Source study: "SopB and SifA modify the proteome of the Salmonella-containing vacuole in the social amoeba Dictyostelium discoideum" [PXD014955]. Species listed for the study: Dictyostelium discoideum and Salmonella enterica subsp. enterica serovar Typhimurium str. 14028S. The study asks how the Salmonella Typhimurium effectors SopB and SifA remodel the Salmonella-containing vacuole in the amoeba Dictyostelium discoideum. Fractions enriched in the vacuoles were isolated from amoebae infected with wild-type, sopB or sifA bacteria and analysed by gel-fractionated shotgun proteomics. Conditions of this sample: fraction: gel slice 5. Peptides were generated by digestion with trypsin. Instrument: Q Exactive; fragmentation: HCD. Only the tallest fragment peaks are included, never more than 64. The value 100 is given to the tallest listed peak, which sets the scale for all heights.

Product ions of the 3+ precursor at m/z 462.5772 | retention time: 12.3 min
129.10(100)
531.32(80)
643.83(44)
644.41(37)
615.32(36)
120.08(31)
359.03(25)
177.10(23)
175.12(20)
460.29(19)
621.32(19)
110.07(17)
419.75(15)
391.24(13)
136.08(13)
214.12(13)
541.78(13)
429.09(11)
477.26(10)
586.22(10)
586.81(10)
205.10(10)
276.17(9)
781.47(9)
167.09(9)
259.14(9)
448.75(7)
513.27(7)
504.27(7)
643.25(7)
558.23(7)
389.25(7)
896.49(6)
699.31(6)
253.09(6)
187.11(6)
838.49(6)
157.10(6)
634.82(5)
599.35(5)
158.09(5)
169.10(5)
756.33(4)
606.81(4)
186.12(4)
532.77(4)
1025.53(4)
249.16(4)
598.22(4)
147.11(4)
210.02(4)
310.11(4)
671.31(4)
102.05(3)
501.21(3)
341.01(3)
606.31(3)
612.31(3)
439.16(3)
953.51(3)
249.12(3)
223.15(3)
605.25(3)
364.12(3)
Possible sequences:
1) [Carbamidomethyl]-VGFEDHIAAITR: 0.75
2) VGFE[Carbamidomethyl]DHIAAITR: 0.05
3) another sequence or form: 0.20
Assigned peaks (best match): 129.10 a1; 531.32 y5; 644.41 y6; 615.32 y11 2+; 120.08 F immonium; 177.10 int. GF-CO; 175.12 y1; 460.29 y4; 110.07 H immonium; 391.24 y7 2+; 214.12 b2; 586.81 y10 2+; 205.10 int. GF; 276.17 y2; 781.47 y7; 259.14 y2-NH3; 448.75 y8 2+; 513.27 y9 2+; 504.27 y9-H2O 2+; 389.25 y3; 896.49 y8; 253.09 int. DH; 157.10 b1; 158.09 y1-NH3; 186.12 a2; 1025.53 y9; 102.05 E immonium; 605.25 b5